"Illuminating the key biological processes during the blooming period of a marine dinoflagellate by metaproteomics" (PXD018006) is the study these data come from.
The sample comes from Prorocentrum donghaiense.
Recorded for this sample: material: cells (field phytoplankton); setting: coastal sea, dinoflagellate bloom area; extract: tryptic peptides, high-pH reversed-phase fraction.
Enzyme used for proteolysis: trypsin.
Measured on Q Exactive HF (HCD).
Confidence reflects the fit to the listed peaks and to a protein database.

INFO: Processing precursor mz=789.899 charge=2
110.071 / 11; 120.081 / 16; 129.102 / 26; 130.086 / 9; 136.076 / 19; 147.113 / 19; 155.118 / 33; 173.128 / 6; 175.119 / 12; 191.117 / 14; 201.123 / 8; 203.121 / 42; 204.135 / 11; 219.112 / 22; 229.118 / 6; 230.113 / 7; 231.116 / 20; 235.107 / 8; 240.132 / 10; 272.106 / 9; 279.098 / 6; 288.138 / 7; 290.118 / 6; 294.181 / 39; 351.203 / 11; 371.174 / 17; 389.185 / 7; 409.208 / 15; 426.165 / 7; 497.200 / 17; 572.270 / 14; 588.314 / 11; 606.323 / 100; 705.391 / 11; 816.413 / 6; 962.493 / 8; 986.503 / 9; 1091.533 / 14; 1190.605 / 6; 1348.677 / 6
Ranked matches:
1) VMGTVEEQVPGTFGK (very strong, 99%)
PTMs: none
Chemical formula: C69H111N17O23S
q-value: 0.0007
Neutral mass: 1577.783 Da
Matched peaks:
120.081 → imm F
129.102 → y1-H2O
130.086 → y1-NH3
147.113 → y1
173.128 → int(TV-CO)
201.123 → int(TV)
203.121 → a2
204.135 → y2
229.118 → int(VE)
231.116 → b2
272.106 → int(MGT-H2O)
288.138 → b3
290.118 → int(MGT)
351.203 → y3
371.174 → b4-H2O
389.185 → b4
588.314 → y6-H2O
606.323 → y6
705.391 → y7
962.493 → y9
1091.533 → y10
1190.605 → y11
1348.677 → y13